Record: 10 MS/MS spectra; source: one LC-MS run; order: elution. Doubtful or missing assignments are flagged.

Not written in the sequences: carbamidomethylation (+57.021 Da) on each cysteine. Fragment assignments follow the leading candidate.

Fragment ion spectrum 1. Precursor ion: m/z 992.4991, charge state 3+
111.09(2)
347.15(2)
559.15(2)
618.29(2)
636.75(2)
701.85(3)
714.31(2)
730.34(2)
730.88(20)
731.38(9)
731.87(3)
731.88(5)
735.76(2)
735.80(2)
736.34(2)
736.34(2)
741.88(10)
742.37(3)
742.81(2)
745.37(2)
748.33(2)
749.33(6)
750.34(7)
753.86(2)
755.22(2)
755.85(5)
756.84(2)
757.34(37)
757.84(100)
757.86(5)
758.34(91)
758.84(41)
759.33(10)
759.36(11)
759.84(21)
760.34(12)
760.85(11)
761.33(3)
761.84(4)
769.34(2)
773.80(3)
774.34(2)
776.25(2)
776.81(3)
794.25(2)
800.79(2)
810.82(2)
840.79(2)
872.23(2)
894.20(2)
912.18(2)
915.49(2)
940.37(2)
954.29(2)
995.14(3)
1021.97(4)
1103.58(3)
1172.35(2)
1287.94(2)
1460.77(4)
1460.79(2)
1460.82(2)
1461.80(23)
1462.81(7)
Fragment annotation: y(12)+ = 1461.80 | y(12)++ = 731.38 | b(13)++ = 758.34 | y(12)+ iso1 = 1462.81
Proposed sequence: FFVLYSNLPSAM(ox)KAM(ox)EKFNGRFFAK (prob. 0.55) / other (prob. 0.45)

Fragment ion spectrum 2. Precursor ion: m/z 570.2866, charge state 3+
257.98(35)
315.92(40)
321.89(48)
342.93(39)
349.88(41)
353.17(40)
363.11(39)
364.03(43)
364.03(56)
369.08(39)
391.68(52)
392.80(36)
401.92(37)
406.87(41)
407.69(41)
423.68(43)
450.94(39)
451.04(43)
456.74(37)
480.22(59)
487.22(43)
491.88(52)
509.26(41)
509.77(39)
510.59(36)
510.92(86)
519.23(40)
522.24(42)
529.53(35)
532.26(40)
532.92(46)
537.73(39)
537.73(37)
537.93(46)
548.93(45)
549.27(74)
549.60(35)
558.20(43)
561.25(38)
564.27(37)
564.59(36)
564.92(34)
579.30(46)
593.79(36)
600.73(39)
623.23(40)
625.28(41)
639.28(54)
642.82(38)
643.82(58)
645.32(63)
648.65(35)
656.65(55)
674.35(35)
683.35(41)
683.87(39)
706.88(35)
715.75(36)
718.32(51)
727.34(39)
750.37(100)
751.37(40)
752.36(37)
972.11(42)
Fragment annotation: y(7)++ = 480.22 | y(8)++ = 537.93 | y(10)++ = 643.82 | b(5)+ = 522.24 | b(7)+ = 750.37 | p-H2O+++ = 564.59 | b(7)+ iso1 = 751.37
Proposed sequence: DGIHVLDLHM(ox)TWQK (prob. 0.90)
Intensity explained: 14%
Residues whose order the peaks leave open: D1-H4, L8-K14

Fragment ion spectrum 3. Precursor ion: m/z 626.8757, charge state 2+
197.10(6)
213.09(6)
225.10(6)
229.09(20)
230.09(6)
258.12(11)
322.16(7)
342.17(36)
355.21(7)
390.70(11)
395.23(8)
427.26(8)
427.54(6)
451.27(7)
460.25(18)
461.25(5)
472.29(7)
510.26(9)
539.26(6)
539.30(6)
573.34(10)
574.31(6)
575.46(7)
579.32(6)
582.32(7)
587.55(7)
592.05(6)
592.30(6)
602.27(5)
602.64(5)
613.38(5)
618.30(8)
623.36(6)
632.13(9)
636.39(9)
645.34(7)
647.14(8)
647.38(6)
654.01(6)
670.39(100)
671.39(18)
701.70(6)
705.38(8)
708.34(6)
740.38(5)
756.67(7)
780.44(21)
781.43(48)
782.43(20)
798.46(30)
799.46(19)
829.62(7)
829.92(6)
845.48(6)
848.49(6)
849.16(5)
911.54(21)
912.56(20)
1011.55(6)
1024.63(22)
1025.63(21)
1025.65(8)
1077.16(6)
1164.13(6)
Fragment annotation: y(4)+ = 460.25 | y(5)+ = 573.34 | y(6)+ = 670.39 | y(7)+ = 798.46 | y(8)+ = 911.54 | y(9)+ = 1024.63 | b(2)+ = 229.09 | b(3)+ = 342.17 | y(2)-H2O+ = 258.12 | y(7)-H2O+ = 780.44 | y(7)-NH3+ = 781.43 | y(7)-H2O++ = 390.70 | a(4)+ = 427.26 | y(4)+ iso1 = 461.25 | y(6)+ iso1 = 671.39 | y(7)-NH3+ iso1 = 782.43 | y(7)+ iso1 = 799.46
Proposed sequence: VELIQPIAIEK (prob. 0.99)
Intensity explained: 56%
Residues whose order the peaks leave open: V1-E2, A8-K11

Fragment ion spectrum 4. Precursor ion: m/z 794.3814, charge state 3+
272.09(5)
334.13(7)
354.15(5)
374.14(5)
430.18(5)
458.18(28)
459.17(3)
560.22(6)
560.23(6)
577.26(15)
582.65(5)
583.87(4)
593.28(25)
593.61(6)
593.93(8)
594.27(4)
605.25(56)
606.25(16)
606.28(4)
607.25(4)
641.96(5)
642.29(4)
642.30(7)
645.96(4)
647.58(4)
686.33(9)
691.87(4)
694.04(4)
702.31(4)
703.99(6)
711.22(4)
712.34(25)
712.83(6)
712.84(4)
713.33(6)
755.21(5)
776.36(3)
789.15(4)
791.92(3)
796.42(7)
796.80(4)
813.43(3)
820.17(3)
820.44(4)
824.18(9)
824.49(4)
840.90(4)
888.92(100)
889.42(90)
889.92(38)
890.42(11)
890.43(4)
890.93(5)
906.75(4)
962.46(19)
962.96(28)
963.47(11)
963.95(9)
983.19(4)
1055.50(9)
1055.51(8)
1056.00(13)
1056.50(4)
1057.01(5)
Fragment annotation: y(13)++ = 712.34 | y(14)++ = 776.36 | y(17)++ = 888.92 | y(17)+++ = 593.28 | y(19)++ = 1056.00 | b(5)+ = 605.25 | b(6)+ = 702.31 | y(4)+ or b(4)+ = 458.18 | a(5)+ or b(11)++ = 577.26 | y(18)++ or b(18)++ = 962.46 | b(5)+ iso1 = 606.25
Proposed sequence: DGVWFPGAQPPAHLTGEYPADR (prob. 0.90)
Intensity explained: 42%
Residues whose order the peaks leave open: D1-V3, W4-F5, G7-A8, P10-R22

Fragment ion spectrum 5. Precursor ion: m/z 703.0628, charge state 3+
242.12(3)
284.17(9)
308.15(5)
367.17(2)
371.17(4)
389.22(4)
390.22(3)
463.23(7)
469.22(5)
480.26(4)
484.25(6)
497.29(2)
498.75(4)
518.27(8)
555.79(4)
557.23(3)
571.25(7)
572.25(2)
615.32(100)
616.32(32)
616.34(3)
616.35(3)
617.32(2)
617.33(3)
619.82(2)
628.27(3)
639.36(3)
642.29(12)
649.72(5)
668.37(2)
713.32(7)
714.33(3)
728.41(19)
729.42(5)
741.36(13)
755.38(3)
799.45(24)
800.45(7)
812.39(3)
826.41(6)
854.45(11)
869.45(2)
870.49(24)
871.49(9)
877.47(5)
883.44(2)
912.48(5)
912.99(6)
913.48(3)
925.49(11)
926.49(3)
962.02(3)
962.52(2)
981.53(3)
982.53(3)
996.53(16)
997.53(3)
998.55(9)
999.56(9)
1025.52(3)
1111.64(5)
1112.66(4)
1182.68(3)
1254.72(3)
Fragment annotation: y(19)++ = 998.55 | b(3)+ = 284.17 | b(4)+ = 371.17 | b(5)+ = 484.25 | b(6)+ = 571.25 | b(9)+ = 870.49 | b(15)++ = 741.36 | b(6)+ iso1 = 572.25 | b(9)+ iso1 = 871.49
Proposed sequence: (pyro)-QTASLSSLVLAETVPNPIRK (prob. 0.90)
Intensity explained: 17%
Residues whose order the peaks leave open: T2-A3, S7-V9, L10-P15, N16-K20

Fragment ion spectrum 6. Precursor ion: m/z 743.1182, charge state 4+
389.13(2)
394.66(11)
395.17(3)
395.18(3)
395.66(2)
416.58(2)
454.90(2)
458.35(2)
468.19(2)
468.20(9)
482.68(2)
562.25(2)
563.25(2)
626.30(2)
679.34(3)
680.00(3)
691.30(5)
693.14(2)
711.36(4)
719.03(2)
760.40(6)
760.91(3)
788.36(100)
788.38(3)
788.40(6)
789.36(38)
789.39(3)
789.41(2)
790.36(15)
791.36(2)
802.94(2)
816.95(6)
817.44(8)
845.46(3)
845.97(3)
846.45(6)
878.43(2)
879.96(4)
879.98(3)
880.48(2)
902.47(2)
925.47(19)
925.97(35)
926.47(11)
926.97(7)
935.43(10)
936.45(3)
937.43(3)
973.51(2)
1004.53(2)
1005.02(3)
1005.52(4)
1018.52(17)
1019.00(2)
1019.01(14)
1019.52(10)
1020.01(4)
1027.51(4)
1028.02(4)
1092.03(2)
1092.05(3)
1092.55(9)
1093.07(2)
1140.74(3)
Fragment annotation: y(4)+ = 562.25 | y(5)+ = 691.30 | y(6)+ = 788.36 | y(6)++ = 394.66 | y(7)+ = 935.43 | y(15)++ = 925.97 | b(17)++ = 925.47 | b(18)++ = 1018.52 | y(7)++ or b(13)-H2O+++ = 468.20 | y(7)+ iso1 = 936.45
Proposed sequence: VAQVIHGRWAMLGVLGCWFPECINR (prob. 0.90)
Intensity explained: 46%
Residues whose order the peaks leave open: V1-A10, M11-C17, C22-R25

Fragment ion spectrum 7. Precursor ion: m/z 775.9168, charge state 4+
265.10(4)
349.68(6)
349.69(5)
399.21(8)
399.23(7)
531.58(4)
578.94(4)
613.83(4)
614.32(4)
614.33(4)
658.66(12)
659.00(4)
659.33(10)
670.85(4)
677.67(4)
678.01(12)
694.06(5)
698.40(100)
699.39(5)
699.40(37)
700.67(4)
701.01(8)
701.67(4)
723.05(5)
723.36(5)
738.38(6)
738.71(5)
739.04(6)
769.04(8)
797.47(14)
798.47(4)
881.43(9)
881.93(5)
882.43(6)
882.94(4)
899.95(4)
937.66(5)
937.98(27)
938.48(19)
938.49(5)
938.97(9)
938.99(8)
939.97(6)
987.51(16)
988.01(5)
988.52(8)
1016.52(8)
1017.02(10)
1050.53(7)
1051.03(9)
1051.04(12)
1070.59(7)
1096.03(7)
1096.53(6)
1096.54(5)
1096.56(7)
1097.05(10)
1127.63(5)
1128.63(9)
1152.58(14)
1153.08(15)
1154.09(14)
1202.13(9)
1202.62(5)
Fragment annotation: y(6)+ = 698.40 | y(7)+ = 797.47 | y(9)+ = 1070.59 | y(10)+ = 1127.63 | b(15)++ = 881.43 | b(16)++ = 937.98 | b(17)++ = 987.51 | b(18)+++ = 678.01 | b(19)++ = 1096.03 | b(20)++ = 1153.08 | b(21)++ = 1202.13 | y(6)+ iso1 = 699.39 | y(7)+ iso1 = 798.47
Proposed sequence: YRQGEIINGRWAM(ox)LGIVGCIVPELLAR (prob. 0.90)
Intensity explained: 38%
Residues whose order the peaks leave open: Y1-G15, P22-R27

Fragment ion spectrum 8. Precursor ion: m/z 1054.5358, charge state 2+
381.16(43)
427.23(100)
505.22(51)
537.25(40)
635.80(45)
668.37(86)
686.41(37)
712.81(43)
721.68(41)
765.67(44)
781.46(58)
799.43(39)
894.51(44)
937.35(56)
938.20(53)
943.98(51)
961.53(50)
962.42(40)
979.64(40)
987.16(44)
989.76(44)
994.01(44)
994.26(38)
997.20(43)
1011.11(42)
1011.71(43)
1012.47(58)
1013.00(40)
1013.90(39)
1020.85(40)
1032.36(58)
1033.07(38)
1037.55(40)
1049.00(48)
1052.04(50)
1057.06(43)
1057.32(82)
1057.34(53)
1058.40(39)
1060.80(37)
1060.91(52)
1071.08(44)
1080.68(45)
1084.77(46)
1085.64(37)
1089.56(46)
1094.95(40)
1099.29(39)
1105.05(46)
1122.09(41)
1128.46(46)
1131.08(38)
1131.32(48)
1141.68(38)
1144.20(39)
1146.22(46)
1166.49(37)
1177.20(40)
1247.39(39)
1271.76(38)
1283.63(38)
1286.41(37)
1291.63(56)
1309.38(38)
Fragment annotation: y(4)+ = 537.25 | y(8)+ = 1012.47 | y(9)+ = 1141.68 | b(4)+ = 427.23 | b(6)+ = 668.37 | b(7)+ = 781.46
Proposed sequence: AILELQLDAEEAFQSFQR (prob. 0.90)
Intensity explained: 13%
Residues whose order the peaks leave open: A1-E4, L5-Q6, D8-A9, E11-Q14, S15-R18

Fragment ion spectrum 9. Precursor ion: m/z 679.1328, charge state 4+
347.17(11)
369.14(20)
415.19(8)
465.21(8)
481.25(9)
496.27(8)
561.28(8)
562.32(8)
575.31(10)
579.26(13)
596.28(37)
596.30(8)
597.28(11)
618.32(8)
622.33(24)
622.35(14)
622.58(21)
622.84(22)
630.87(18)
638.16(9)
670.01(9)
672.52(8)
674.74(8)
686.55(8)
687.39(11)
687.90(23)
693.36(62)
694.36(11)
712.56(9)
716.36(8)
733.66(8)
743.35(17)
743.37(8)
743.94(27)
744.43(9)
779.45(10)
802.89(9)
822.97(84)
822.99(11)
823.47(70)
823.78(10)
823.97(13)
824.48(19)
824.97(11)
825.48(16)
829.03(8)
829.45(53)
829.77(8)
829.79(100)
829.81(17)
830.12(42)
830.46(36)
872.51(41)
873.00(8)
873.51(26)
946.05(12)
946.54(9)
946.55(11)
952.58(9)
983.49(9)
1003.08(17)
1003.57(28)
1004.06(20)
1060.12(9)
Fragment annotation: y(7)+ = 693.36 | y(7)++ = 347.17 | y(13)++ = 687.90 | y(14)++ = 743.94 | y(15)++ = 779.45 | y(16)++ = 822.97 | y(17)++ = 872.51 | y(18)++ = 946.05 | y(19)++ = 1003.57 | y(24)+++ = 829.79 | b(5)+ = 481.25 | y(4)-NH3+ = 465.21 | b(6)-NH3+ or y(6)-NH3+ = 579.26 | y(6)+ or b(6)+ = 596.28 | p-H2O++++ = 674.74 | y(7)+ iso1 = 694.36
Proposed sequence: NLPGVDINFVSALNLLRLAPGGHIGR (prob. 0.90)
Intensity explained: 40%
Residues whose order the peaks leave open: N1-L2, P3-V5, D6-I7, N14-A19, P20-R26

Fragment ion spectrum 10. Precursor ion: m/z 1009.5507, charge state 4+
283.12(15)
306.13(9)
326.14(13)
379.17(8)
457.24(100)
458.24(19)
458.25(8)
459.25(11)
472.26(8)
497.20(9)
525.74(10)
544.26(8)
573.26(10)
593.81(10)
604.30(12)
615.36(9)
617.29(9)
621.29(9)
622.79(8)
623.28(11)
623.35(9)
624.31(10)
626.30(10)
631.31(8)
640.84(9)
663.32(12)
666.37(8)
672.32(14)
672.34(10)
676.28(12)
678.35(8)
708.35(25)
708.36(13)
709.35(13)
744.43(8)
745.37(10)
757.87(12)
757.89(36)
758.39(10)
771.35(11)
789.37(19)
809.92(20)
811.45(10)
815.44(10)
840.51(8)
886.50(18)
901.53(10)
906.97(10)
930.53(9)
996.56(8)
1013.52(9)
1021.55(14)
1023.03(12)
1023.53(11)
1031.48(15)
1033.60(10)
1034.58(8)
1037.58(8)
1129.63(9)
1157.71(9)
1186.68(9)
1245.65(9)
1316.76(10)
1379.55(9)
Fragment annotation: y(4)+ = 457.24 | y(5)+ = 604.30 | y(8)+ = 1021.55 | y(12)++ = 745.37 | b(5)+ = 676.28 | b(6)+ = 789.37 | b(14)++ = 757.89 | y(10)-H2O+ = 1245.65 | b(6)-H2O+ = 771.35 | a(2)+ = 283.12 | b(18)++ or b(9)-NH3+ = 1031.48 | y(4)+ iso1 = 458.24
Proposed sequence: YFTTYLSTAPVVAVLWFTLTASLLIEINRFFPDIL (prob. 0.60) / other (prob. 0.40)

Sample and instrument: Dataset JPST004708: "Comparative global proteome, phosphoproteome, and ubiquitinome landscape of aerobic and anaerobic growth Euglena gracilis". Taxonomy: Euglena gracilis. enzyme=trypsin. Fragments were measured at unit resolution, so match them within 0.5 m/z.